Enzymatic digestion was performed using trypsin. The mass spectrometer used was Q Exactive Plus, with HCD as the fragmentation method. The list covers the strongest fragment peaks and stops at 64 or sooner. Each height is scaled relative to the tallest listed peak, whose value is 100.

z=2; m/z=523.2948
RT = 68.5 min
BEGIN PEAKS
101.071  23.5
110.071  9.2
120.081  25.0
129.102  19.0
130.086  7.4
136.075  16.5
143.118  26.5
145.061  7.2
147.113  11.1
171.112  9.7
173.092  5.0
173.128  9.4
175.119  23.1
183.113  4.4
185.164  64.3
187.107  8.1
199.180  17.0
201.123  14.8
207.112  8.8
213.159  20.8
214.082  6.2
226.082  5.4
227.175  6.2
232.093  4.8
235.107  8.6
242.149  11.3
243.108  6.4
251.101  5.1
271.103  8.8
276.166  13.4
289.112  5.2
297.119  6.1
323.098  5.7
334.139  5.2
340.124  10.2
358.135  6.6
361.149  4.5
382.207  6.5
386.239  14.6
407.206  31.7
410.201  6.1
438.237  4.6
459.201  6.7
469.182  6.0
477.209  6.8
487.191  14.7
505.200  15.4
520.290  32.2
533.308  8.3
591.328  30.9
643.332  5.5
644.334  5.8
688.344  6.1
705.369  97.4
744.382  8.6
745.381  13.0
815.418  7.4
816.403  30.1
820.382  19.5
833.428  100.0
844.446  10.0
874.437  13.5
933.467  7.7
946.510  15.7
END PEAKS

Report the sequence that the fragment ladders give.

For the precursor at m/z 523.2948 in charge state 2+, the neutral mass is 1044.575 Da.

Take water plus a proton (19.018) as the start and read the y series from the C-terminus:
y1 175.119: +156.101 = R
y2 276.166: +101.047 = T
y3 407.206: +131.040 = M
y4 520.290: +113.084 = L/I
y5 591.328: +71.038 = A
y6 705.369: +114.041 = N
y7 833.428: +128.059 = Q
y8 946.510: +113.082 = L/I
Delta (MH+ - last y): 99.07 = V

The peptide matched here is VLQNALMTR; its mass is calculated as 1044.575 Da. Note that the steps do not separate L from I.

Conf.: very high
Ion assignments:
101.071	Imm-Q
175.119	y1
185.164	a2
213.159	b2
242.149	internal LQ
243.108	internal QN
276.166	y2
407.206	y3
438.237	b4-NH3
520.290	y4
591.328	y5
688.344	y6-NH3
705.369	y6
815.418	y7-H2O
816.403	y7-NH3
833.428	y7
946.510	y8